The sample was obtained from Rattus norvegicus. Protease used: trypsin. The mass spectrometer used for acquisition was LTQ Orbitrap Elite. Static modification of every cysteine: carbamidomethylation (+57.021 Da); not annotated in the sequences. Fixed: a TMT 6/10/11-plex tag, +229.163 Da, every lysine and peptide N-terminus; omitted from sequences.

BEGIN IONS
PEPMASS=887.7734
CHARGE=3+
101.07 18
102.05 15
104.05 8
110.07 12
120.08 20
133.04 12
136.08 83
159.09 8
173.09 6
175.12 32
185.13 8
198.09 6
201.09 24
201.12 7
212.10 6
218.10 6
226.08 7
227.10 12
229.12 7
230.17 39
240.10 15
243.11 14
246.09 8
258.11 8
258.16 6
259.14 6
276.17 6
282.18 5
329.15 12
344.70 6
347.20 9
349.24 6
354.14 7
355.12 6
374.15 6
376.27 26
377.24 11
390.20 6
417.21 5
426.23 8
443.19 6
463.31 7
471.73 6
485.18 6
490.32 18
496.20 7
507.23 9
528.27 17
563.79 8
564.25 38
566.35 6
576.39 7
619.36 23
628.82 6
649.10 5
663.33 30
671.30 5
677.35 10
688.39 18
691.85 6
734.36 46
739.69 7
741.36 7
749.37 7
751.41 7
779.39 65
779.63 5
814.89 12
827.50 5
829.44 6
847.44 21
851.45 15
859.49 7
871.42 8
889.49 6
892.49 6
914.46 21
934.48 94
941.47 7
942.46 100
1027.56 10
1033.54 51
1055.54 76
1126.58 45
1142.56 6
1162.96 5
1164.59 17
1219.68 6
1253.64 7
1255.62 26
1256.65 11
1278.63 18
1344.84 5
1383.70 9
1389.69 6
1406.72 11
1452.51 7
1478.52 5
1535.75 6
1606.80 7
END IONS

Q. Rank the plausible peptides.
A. FIECYIAEQNMVSIAVGCATR, confident

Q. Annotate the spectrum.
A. {"imm. Q": 101.07, "imm. E": 102.05, "imm. M": 104.05, "imm. F": 120.08, "imm. C(cam)": 133.04, "imm. Y": 136.08, "internal AT": 173.09, "y1": 175.12, "internal IA": 185.13, "internal AE": 201.09, "internal SI": 201.12, "internal NM-CO": 218.10, "tag ion": 230.17, "internal EQ-H2O": 240.10, "internal QN": 243.11, "internal NM": 246.09, "internal EQ": 258.11, "y2-H2O": 258.16, "y2-NH3": 259.14, "y2": 276.17, "internal AEQ": 329.15, "y3": 347.20, "a1": 349.24, "internal QNM": 374.15, "b1": 377.24, "internal AEQN": 443.19, "b2": 490.32, "y4": 507.23, "y5": 564.25, "b3": 619.36, "y6": 663.33, "y7": 734.36, "b4": 779.39, "y8-H2O": 829.44, "y8": 847.44, "a5": 914.46, "y9": 934.48, "b5": 942.46, "y10": 1033.54, "b6": 1055.54, "b7": 1126.58, "y11": 1164.59, "b8": 1255.62, "y12": 1278.63}

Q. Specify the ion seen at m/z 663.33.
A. m/z 663.33: y6, the last 6 residues (VGCATR), charge 1+.

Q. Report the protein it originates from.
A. Transketolase (Tkt, P50137), residues 359 to 379.

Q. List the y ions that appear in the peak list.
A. y1, y2, y3, y4, y5, y6, y7, y8, y9, y10, y11 and y12.

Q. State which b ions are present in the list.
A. b1, b2, b3, b4, b5, b6, b7 and b8.